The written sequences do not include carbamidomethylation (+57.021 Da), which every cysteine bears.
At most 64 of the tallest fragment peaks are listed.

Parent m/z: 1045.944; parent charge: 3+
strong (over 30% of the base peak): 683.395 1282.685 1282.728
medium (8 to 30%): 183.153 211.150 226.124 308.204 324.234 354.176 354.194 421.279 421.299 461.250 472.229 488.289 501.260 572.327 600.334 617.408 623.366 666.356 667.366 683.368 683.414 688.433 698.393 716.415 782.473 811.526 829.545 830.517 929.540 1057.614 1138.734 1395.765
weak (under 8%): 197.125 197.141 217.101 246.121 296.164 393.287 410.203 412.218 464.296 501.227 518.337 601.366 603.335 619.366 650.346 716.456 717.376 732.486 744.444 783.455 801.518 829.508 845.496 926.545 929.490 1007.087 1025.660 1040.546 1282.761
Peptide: FSSAPLIPLPTPPIIPVLPQQFVPPTNVR 60% / something else 40%
Observed mass: 3134.810 Da
Ion assignments:
- b2-H2O, 217.101
- int. PQQ, 354.176
- int. PPTN, 410.203
- int. PTNV, 412.218
- int. PLIP, 421.279
- int. PPIIP, 518.337
- int. PPIIPV, 617.408
- y6-NH3, 666.356
- y6, 683.395
- y12++, 698.393
- b9, 926.545
- y9-NH3, 1040.546
- y11, 1282.685
- y12, 1395.765

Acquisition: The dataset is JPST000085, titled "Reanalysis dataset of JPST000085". The sample is from Homo sapiens. The sample: strain: 585A1 induced pluripotent stem cell line; material: cells. Protease: trypsin. The mass spectrometer was TripleTOF 5600.